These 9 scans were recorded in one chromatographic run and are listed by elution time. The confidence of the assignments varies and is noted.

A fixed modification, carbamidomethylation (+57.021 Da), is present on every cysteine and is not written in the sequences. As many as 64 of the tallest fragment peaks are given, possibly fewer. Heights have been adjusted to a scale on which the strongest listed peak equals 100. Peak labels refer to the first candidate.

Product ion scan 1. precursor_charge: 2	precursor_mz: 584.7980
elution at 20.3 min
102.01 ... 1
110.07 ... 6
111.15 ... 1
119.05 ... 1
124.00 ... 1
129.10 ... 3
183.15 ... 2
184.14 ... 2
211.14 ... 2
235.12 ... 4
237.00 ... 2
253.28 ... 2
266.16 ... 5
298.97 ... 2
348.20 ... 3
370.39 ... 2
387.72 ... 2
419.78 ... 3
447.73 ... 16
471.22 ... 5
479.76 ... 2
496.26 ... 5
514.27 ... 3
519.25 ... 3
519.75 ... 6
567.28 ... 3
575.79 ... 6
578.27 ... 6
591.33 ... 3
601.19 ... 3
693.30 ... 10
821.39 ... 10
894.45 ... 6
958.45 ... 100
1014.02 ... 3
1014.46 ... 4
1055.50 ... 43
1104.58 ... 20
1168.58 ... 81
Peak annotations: 578.27 y4+; 693.30 y5+ +D; 821.39 y6+ +K; 958.45 y7+ +H; 1055.50 y8+ +P; 211.14 b2+ +LP; 348.20 b3+ +H; 591.33 b5+ +KD; 514.27 y4-CH4SO+; 894.45 y7-CH4SO+; 471.22 y7-NH3++; 519.25 y8-H2O++; 183.15 a2+; 575.79 precursor-H2O++; 1168.58 precursor+; 235.12 int PH; 266.16 int HK; 110.07 H immonium
Call: LPHKDQRQM[+15.9949] (high, 99%)
Molecular formula: C48H81N17O15S | Protein: FACT complex subunit SSRP1 (SSRP1, Q08945) | Residues whose order the peaks leave open: Q6-M9

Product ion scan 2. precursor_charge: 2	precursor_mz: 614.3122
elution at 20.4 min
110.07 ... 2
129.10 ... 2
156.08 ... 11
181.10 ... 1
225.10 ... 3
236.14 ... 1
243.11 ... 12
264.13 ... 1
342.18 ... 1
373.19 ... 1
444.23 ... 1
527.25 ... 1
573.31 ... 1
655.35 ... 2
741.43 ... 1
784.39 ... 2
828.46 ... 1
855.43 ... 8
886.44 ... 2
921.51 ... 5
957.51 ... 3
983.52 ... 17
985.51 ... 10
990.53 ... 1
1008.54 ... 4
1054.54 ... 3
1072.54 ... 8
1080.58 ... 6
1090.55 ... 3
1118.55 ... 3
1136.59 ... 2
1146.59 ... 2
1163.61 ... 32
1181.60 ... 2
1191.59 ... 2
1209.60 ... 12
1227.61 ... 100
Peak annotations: 156.08 y1+ +H; 243.11 y2+ +S; 342.18 y3+ +V; 527.25 y5+ +NA; 264.13 y5++; 655.35 y6+ +K; 784.39 y7+ +E; 855.43 y8+ +A; 983.52 y9+ +K; 1080.58 y10+ +P; 373.19 b3+ +M[+15.9949]PK; 444.23 b4+ +A; 886.44 b8+; 985.51 b9+ +V; 1072.54 b10+ +S; 225.10 y2-H2O+; 181.10 b2-CH4SO+; 921.51 b9-CH4SO+; 1008.54 b10-CH4SO+; 1054.54 b10-H2O+; 957.51 a9+; 1227.61 precursor+; 110.07 H immonium
Call: M[+15.9949]PKAEKNAVSH (high, 99%)
Molecular formula: C51H86N16O17S | Protein: Inosine triphosphate pyrophosphatase (ITPA, Q9BY32) | Residues whose order the peaks leave open: N7-A8

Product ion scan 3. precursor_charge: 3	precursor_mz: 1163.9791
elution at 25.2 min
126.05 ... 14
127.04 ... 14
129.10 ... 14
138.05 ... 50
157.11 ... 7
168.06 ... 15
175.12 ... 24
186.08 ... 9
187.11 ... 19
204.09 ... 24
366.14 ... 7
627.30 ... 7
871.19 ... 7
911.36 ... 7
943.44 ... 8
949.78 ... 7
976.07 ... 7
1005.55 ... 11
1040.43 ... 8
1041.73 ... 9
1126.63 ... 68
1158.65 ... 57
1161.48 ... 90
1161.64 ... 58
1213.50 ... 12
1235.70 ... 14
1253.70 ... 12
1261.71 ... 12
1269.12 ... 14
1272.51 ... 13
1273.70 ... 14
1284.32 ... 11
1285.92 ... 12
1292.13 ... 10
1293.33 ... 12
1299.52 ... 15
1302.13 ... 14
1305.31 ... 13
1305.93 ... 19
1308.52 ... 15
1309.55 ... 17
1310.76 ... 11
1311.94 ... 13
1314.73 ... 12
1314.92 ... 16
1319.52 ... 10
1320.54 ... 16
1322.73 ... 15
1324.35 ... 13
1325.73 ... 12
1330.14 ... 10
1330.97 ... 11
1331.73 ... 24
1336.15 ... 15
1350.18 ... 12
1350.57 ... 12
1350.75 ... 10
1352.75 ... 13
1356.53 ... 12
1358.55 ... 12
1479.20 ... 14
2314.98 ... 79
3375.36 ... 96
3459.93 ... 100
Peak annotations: none made
Call: no confident match

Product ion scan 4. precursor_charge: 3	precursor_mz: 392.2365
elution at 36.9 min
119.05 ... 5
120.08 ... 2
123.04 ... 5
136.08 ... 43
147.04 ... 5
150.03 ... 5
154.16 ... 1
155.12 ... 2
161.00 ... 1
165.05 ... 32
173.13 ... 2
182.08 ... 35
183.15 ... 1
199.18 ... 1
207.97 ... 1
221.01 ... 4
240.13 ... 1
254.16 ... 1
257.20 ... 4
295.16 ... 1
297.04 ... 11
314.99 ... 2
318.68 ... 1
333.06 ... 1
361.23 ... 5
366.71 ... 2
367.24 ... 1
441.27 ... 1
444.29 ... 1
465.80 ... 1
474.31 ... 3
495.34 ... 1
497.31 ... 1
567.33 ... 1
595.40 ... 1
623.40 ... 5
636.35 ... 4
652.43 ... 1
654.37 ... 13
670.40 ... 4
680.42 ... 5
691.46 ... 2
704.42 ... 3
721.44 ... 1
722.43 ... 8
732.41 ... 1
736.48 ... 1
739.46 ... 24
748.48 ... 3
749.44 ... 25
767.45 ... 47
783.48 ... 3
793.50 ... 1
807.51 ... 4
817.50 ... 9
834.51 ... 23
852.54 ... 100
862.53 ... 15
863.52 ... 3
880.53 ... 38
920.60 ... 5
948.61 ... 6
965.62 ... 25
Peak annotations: 182.08 y1+ +Y; 295.16 y2+ +L; 367.24 b3+ +LPR; 495.34 b4+ +K; 623.40 b5+ +Q; 680.42 b6+ +G; 767.45 b7+ +S; 880.53 b8+ +I; 497.31 b9++ +L; 749.44 b7-H2O+; 862.53 b8-H2O+; 183.15 a2+; 595.40 a5+; 739.46 a7+; 852.54 a8+; 567.33 int PRKQG; 654.37 int PRKQGS; 136.08 Y immonium
Call: LPRKQGSILY (high, 99%)
Molecular formula: C54H91N15O14 | Protein: ATP-dependent DNA/RNA helicase DHX36 (DHX36, Q9H2U1) | Residues whose order the peaks leave open: L1-R3

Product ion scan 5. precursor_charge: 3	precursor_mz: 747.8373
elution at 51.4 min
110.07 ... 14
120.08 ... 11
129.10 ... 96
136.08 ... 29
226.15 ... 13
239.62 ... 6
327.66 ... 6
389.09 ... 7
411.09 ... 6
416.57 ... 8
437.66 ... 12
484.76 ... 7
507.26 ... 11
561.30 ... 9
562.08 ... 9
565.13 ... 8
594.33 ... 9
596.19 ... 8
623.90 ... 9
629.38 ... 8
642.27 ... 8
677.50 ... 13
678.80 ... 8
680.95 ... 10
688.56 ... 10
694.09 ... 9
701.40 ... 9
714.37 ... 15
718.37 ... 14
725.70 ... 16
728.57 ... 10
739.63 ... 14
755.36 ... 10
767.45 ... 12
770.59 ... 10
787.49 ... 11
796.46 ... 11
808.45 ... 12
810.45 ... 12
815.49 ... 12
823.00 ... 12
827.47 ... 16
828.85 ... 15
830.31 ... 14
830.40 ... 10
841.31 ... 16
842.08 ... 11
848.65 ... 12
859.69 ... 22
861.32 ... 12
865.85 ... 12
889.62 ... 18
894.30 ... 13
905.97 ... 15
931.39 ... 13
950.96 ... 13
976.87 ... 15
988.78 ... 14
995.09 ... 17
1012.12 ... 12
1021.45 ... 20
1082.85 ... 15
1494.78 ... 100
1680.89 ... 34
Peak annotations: none made
Call: none found

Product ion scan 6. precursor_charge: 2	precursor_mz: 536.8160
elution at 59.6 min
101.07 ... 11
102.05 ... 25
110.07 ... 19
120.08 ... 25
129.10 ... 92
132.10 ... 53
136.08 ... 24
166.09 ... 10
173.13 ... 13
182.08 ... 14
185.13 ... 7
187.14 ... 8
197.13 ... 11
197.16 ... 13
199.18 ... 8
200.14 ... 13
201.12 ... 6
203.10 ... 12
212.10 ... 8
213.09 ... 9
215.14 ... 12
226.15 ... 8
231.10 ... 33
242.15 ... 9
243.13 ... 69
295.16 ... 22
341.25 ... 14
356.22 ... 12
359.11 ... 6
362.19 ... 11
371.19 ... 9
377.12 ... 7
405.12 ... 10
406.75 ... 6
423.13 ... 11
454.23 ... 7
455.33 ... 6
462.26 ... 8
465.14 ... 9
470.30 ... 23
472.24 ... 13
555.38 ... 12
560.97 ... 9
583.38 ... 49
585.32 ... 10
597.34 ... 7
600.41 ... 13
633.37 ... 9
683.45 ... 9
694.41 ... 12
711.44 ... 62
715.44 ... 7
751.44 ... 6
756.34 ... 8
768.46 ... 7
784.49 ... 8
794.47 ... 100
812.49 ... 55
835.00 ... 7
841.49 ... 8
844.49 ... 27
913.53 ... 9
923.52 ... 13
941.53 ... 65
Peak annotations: 132.10 y1+ +L; 362.19 y3+ +TE; 341.25 b3+ +KVL; 470.30 b4+ +E; 583.38 b5+ +L; 711.44 b6+ +Q; 356.22 b6++; 812.49 b7+ +T; 406.75 b7++; 941.53 b8+ +E; 243.13 y2-H2O+; 472.24 y4-H2O+; 585.32 y5-H2O+; 694.41 b6-NH3+; 794.47 b7-H2O+; 923.52 b8-H2O+; 462.26 b8-H2O++; 555.38 a5+; 683.45 a6+; 784.49 a7+; 913.53 a8+; 203.10 int TE-CO; 213.09 int TE-H2O; 231.10 int TE; 242.15 int LQ; 371.19 int ELQ; 101.07 Q immonium; 102.05 E immonium
Call: KVLELQTEL (fairly high, 90%)
Molecular formula: C48H85N11O16 | Protein: Protein bicaudal D homolog 2 (BICD2, Q8TD16) | Residues whose order the peaks leave open: K1-L3

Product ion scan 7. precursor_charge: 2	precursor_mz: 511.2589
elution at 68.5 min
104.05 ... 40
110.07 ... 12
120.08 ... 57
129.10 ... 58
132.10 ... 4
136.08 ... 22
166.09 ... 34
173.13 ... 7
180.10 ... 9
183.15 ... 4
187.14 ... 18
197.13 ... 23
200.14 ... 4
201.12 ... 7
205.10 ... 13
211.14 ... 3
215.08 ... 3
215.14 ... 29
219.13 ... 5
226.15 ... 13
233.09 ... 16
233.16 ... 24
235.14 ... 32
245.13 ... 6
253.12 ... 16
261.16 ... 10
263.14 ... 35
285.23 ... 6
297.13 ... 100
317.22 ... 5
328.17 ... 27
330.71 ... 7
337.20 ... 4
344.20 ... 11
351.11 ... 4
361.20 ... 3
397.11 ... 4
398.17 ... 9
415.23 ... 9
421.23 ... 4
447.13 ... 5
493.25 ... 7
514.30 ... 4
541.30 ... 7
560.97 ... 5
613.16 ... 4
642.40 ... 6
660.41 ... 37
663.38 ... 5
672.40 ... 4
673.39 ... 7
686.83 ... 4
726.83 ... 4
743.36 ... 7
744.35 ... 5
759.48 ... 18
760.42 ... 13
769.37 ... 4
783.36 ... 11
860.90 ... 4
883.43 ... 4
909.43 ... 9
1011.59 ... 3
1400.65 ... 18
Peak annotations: none made
Call: no peptide assigned

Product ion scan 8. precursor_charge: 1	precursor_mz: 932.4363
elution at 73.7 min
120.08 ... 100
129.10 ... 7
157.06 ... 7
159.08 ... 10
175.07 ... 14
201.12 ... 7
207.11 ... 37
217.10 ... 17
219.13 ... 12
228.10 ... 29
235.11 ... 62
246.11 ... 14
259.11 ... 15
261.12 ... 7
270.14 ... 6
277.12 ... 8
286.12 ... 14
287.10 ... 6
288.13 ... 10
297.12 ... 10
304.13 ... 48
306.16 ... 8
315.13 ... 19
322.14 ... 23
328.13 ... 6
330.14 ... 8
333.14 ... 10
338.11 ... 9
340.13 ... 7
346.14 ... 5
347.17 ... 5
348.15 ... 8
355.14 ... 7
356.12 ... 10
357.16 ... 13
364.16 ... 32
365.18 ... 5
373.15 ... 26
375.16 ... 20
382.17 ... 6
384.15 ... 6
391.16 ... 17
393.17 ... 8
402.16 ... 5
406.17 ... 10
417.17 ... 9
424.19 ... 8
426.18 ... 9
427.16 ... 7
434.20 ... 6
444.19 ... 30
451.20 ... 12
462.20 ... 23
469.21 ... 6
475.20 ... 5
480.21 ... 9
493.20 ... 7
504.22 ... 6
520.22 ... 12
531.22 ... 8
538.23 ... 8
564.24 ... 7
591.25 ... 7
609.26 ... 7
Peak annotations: 219.13 y2+ +SL; 306.16 y3+ +S; 235.11 b2+ +FS; 382.17 b3+ +F; 469.21 b4+ +S; 201.12 y2-H2O+; 451.20 b4-H2O+; 538.23 b5-H2O+; 609.26 b6-H2O+; 207.11 a2+; 228.10 int SSA-H2O; 246.11 int SSA; 304.13 int SFS-H2O; 322.14 int SFS; 333.14 int SSAS; 393.17 int FSSA; 120.08 F immonium
Call: FSFSSASSL (fairly high, 95%)
Molecular formula: C42H61N9O15 | Protein: H2.0-like homeobox protein (HLX, Q14774) | Residues whose order the peaks leave open: F1-S2, S5-A6, S8-L9

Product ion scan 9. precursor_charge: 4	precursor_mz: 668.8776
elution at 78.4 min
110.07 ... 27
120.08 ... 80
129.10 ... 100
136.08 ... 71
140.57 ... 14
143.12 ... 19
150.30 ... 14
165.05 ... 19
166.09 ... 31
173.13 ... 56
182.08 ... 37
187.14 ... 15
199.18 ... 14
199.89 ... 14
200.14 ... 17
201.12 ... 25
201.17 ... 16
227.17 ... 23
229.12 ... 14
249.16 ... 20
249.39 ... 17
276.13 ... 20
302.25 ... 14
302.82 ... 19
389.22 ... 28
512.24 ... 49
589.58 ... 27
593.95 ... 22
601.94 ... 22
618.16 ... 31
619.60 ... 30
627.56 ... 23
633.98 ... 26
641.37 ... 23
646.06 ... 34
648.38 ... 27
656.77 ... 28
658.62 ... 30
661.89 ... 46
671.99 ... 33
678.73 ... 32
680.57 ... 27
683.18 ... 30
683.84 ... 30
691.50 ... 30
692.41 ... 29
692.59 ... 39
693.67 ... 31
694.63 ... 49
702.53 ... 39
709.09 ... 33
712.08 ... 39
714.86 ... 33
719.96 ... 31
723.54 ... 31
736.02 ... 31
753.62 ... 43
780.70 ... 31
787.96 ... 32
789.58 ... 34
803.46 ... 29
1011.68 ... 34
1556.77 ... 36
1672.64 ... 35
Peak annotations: none made
Call: unknown

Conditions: PMA-differentiated THP-1 cells infected with BCG-GFP; lysis, immunoprecipitation with W6/32 (HLA class I), acid elution, RP-HPLC cleanup into two pooled fractions (odd/even); nanoLC-MS/MS on Orbitrap Fusion Lumos, HCD, searched with no enzyme specificity. The sample: organism: Homo sapiens infected with Mycobacterium bovis BCG; strain: THP-1; material: macrophage-like cells (PMA-differentiated); treatment: infection with BCG-GFP; extract: HLA class I-bound peptides (W6/32 immunoprecipitation); fraction: pooled even HPLC fractions. Take into account that no protease digestion was applied to these peptides. Spectra were acquired on Orbitrap Fusion Lumos.